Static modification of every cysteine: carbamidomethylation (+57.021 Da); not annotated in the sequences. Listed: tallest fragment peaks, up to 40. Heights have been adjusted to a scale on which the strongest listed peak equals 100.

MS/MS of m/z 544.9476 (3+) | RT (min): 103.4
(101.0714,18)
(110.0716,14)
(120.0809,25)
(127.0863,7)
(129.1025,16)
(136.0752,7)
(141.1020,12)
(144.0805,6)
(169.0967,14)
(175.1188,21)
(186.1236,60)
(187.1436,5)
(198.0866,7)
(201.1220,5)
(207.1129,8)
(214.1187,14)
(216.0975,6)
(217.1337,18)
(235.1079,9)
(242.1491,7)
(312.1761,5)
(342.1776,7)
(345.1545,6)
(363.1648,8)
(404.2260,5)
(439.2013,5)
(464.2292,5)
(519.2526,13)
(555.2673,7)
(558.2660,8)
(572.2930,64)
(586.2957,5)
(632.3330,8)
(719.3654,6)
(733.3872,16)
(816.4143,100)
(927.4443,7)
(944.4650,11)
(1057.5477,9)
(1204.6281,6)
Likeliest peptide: NVQSFLQPFPYHR - 99%
Modified residues: none
Calculated mass: 1631.8209 Da
Error: +0.1 ppm
Intensity explained: 77%
Cleavages seen: 10 of 12
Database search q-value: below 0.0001
Neutral mass: 1631.821 Da
Fragment ions:
* 816.41 = y6
* 572.29 = y4
* 186.12 = a2
* 120.08 = immonium F
* 175.12 = y1
* 101.07 = immonium Q
* 110.07 = immonium H
* 214.12 = b2
* 944.47 = y7
* 235.11 = internal SF
* 1057.55 = y8
* 207.11 = internal SF-CO
* 558.27 = b5-H2O
* 363.16 = internal QSF
* 927.44 = y7-NH3
* 242.15 = internal LQ
* 136.08 = immonium Y
* 198.09 = internal QS-H2O
* 342.18 = b3
* 555.27 = y4-NH3
* 345.15 = internal QSF-H2O
* 216.10 = internal QS
* 719.37 = y5
* 1204.63 = y9
* 464.23 = y7-NH3++
* 312.18 = y2

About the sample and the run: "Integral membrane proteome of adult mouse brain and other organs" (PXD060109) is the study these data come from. The specimen is from Mus musculus. Membrane preparations extracted with 100 mM Na2CO3 pH 11, pellets solubilized in ComplexioLyte91, short SDS-PAGE, in-gel tryptic digestion; nanoLC C18 reversed-phase, LTQ Orbitrap XL (also Q Exactive HF-X), label-free quantification. The sample: genotype: wild type; material: lung; extract: integral membrane fraction (carbonate-extracted); time: adult. Proteolytic enzyme: trypsin.